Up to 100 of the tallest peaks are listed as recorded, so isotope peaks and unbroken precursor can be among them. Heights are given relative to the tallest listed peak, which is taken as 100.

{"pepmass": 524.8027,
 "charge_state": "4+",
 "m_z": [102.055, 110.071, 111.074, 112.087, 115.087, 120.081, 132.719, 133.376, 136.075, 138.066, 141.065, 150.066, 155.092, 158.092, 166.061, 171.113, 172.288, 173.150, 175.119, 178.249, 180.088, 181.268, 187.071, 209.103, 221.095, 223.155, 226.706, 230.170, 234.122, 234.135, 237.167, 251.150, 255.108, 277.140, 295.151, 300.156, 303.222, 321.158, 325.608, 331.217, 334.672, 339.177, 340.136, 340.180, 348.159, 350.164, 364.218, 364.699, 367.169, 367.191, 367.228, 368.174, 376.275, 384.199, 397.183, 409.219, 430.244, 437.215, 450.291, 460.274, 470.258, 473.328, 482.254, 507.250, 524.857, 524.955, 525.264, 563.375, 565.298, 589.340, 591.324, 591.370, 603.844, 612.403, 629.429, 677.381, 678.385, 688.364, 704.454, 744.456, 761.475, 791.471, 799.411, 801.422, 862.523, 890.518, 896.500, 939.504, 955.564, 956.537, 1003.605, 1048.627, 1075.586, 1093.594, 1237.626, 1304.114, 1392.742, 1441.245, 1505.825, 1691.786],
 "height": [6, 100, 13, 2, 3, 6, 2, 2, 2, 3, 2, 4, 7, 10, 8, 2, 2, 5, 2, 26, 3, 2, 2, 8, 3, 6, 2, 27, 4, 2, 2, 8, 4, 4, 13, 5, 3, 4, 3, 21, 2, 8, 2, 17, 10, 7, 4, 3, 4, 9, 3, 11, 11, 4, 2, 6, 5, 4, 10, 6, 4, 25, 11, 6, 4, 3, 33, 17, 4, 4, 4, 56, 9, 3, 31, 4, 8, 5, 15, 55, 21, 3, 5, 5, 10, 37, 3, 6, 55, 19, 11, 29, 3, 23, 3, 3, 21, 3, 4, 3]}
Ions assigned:
ion	m/z
immonium E	102.06
immonium H	110.07
immonium H+i	111.07
immonium R-NH3	112.09
immonium F	120.08
internal IG	171.11
internal GE	187.07
internal LH-CO	223.16
cleaved tag	230.17
y2^2	237.17
internal LH	251.15
internal IGE	300.16
a1	303.22
b1	331.22
y4-NH3^2	364.22
y1	376.28
y5^2	430.24
internal GELH	437.22
a2	450.29
b2-H2O	460.27
y6-NH3^2	470.26
y2	473.33
a3	563.38
b3	591.37
y8^2	603.84
y3-NH3	612.40
y3	629.43
y10-NH3^2	688.36
b4	704.45
y4	744.46
b5	761.48
a6	862.52
b6	890.52
y6-NH3	939.50
y6	956.54
b7	1003.61
y7-H2O	1075.59
y7	1093.59
y10	1392.74
y11	1505.83
Likeliest peptide: [TMT6plex]-TFIIGELHPDDRPK[TMT6plex] [secure, 99%]
Precursor mass error: -0.7 ppm | Intensity explained: 60% | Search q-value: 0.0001 | From protein: Cytochrome b5 (CYB5A, P00167) | Location: 78-91 | Residues the ladder does not order: F2-I3

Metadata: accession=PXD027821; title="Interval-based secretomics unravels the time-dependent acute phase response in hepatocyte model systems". Species: Homo sapiens. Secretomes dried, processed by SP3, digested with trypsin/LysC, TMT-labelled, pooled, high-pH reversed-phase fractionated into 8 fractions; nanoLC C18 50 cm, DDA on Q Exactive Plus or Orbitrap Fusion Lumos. Conditions of this sample: material: secretome (cell culture supernatant). Digest: trypsin.